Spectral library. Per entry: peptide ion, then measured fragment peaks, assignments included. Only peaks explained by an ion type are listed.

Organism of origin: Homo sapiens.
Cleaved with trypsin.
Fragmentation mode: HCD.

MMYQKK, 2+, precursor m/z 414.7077
[101.071,13] "imm(Q)";
[104.053,100] "imm(M)";
[129.102,88] "y1-H2O";
[130.086,20] "y1-NH3";
[136.076,25] "imm(Y)";
[147.112,33] "y1";
[235.092,69] "a2";
[257.159,7] "internal-QK";
[257.195,8] "y2-H2O";
[263.087,9] "b2";
[275.208,31] "y2";
[292.128,12] "internal-YQ";
[403.267,8] "y3";
[566.328,87] "y4";
[697.367,93] "y5"
Chance of being right: 0.99

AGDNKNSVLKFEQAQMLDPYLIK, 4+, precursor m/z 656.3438
[101.071,28] "a2";
[102.055,6] "imm(E)";
[104.053,26] "imm(M)";
[120.080,28] "imm(F)";
[129.065,9] "b2";
[129.102,26] "y1-H2O";
[130.086,5] "y1-NH3";
[136.075,12] "imm(Y)";
[147.112,13] "y1";
[200.102,11] "internal-QA";
[229.118,9] "internal-LD";
[233.128,8] "internal-PY-CO";
[249.122,36] "internal-FE-CO";
[260.196,11] "y2";
[261.122,12] "internal-PY";
[277.119,12] "internal-FE";
[317.203,11] "y5 2+";
[373.279,9] "y3";
[374.206,20] "internal-PYL";
[376.147,10] "internal-DPY";
[393.687,5] "b8 2+";
[487.293,7] "internal-PYLI";
[489.232,13] "internal-LDPY";
[533.268,6] "internal-KFEQ";
[536.341,6] "y4";
[551.800,5] "y9-H2O 2+";
[600.267,6] "b6";
[633.397,100] "y5";
[652.337,15] "b12 2+";
[669.296,5] "b7-H2O";
[687.302,16] "b7";
[707.355,6] "b13-H2O 2+";
[707.845,9] "b13-NH3 2+";
[716.357,32] "b13 2+";
[743.373,7] "b14-NH3 2+";
[748.421,48] "y6";
[751.882,19] "b14 2+";
[752.383,26] "b14 2+ isotope";
[786.370,16] "b8";
[815.910,25] "b15 2+";
[861.504,40] "y7";
[881.432,9] "b16 2+";
[899.455,23] "b9";
[992.546,39] "y8";
[1103.568,6] "y9-NH3"
Chance of being right: 0.99

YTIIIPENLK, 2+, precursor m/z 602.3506
[129.102,4] "y1-H2O";
[130.086,2] "y1-NH3";
[136.075,28] "imm(Y)";
[147.113,6] "y1";
[183.148,1] "internal-IP-CO";
[187.144,8] "internal-TI-CO";
[197.127,2] "internal-TI-H2O";
[199.107,1] "internal-PE-CO";
[199.180,16] "internal-II-CO";
[200.138,2] "internal-NL-CO";
[211.144,2] "internal-IP";
[215.138,7] "internal-TI";
[227.102,5] "internal-PE";
[227.175,14] "internal-II";
[228.134,1] "internal-NL";
[237.123,27] "a2";
[247.107,28] "b2-H2O";
[260.196,3] "y2";
[265.118,17] "b2";
[300.672,1] "y5 2+";
[328.223,3] "internal-TII";
[341.145,26] "internal-PEN";
[357.212,5] "y6 2+";
[360.191,28] "b3-H2O";
[374.239,14] "y3";
[378.201,5] "b3";
[454.229,19] "internal-IPEN";
[463.291,2] "a4";
[473.275,2] "b4-H2O";
[485.268,1] "y4-H2O";
[486.254,2] "y4-NH3";
[491.287,2] "b4";
[503.280,2] "y4";
[582.324,3] "y5-H2O";
[583.308,6] "y5-NH3";
[600.334,100] "y5";
[695.407,2] "y6-H2O";
[696.393,2] "y6-NH3";
[713.418,30] "y6";
[826.502,18] "y7";
[939.586,8] "y8";
[1040.636,2] "y9"
Chance of being right: 0.99

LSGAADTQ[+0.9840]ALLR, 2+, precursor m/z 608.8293
[145.061,9] "internal-SG";
[158.092,4] "y1-NH3";
[173.128,31] "a2";
[175.119,55] "y1";
[183.112,8] "b2-H2O";
[200.102,12] "internal-GAA";
[201.123,32] "b2";
[216.098,19] "internal-SGA";
[240.134,40] "b3-H2O";
[258.109,9] "internal-AAD";
[258.144,41] "b3";
[271.176,8] "y2-NH3";
[287.135,19] "internal-SGAA";
[288.202,15] "y2";
[301.186,14] "a4";
[329.182,14] "b4";
[372.224,4] "a5";
[400.222,4] "b5";
[401.288,8] "y3";
[435.738,7] "y8-H2O 2+";
[471.256,4] "y9-H2O 2+";
[472.324,28] "y4";
[499.767,7] "y10-H2O 2+";
[601.368,21] "y5";
[702.412,53] "y6";
[799.433,4] "y7-H2O";
[800.421,8] "y7-NH3";
[817.439,77] "y7";
[870.462,8] "y8-H2O";
[888.476,100] "y8";
[959.513,24] "y9";
[1016.536,99] "y10";
[1085.561,7] "y11-H2O";
[1103.569,51] "y11"
Chance of being right: 0.99

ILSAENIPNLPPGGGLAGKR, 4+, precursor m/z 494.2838
[159.076,3] "internal-SA";
[171.113,3] "internal-GL";
[175.119,9] "y1";
[183.149,2] "internal-IP-CO";
[184.108,4] "internal-PN-CO";
[199.180,16] "a2";
[200.139,5] "internal-NI-CO";
[211.144,2] "internal-IP";
[212.103,39] "internal-PN";
[226.082,3] "internal-EN-H2O";
[227.175,8] "b2";
[228.134,3] "internal-NI";
[244.093,5] "internal-EN";
[254.149,2] "internal-LSA-H2O";
[272.159,8] "internal-LSA";
[288.119,3] "internal-SAE";
[303.846,7] "y10 3+";
[314.207,2] "b3";
[315.129,3] "internal-AEN";
[325.187,22] "internal-NIP";
[357.176,3] "internal-ENI";
[360.235,5] "y3";
[367.234,2] "b4-H2O";
[401.202,4] "internal-LSAE";
[402.161,9] "internal-SAEN";
[406.740,28] "y9 2+";
[411.906,11] "y13 3+";
[422.239,3] "internal-PNLP";
[428.215,2] "internal-AENI";
[431.271,8] "y4";
[455.266,100] "y10 2+";
[496.276,2] "b5-H2O";
[511.808,5] "y11 2+";
[514.287,5] "b5";
[544.356,2] "y5";
[568.830,2] "y12 2+";
[600.335,3] "a6";
[601.380,2] "y6";
[608.842,3] "y13-NH3 2+";
[610.318,7] "b6-H2O";
[611.302,9] "b6-NH3";
[617.356,25] "y13 2+";
[628.329,19] "b6";
[658.400,4] "y7";
[715.419,13] "y8";
[723.402,2] "b7-H2O";
[724.388,3] "b7-NH3";
[741.413,10] "b7";
[812.472,37] "y9";
[909.525,43] "y10";
[952.510,3] "b9";
[1022.610,4] "y11"
Chance of being right: 0.99

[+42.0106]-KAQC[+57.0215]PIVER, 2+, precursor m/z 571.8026
[143.118,15] "a1";
[158.092,2] "y1-NH3";
[175.119,33] "y1";
[183.149,1] "internal-PI-CO";
[200.102,2] "internal-AQ";
[211.145,2] "internal-PI";
[214.155,66] "a2";
[225.124,5] "b2-NH3";
[242.150,51] "b2";
[286.150,2] "y2-H2O";
[289.096,8] "internal-QC[+57.0215]";
[304.161,30] "y2";
[307.186,5] "y5 2+";
[310.211,2] "internal-PIV";
[352.200,2] "b3-H2O";
[353.182,2] "b3-NH3";
[360.135,2] "internal-AQC[+57.0215]";
[370.208,37] "b3";
[403.228,14] "y3";
[442.226,13] "y7-H2O 2+";
[451.231,6] "y7 2+";
[502.240,4] "a4";
[516.314,4] "y4";
[530.238,12] "b4";
[596.343,2] "y5-NH3";
[613.366,99] "y5";
[740.370,2] "b6";
[756.372,4] "y6-NH3";
[773.396,69] "y6";
[883.449,9] "y7-H2O";
[884.430,30] "y7-NH3";
[901.454,100] "y7";
[972.491,47] "y8"
Chance of being right: 0.90
Alternative assignments: K[+42.0106]AQC[+57.0215]PIVER 0.10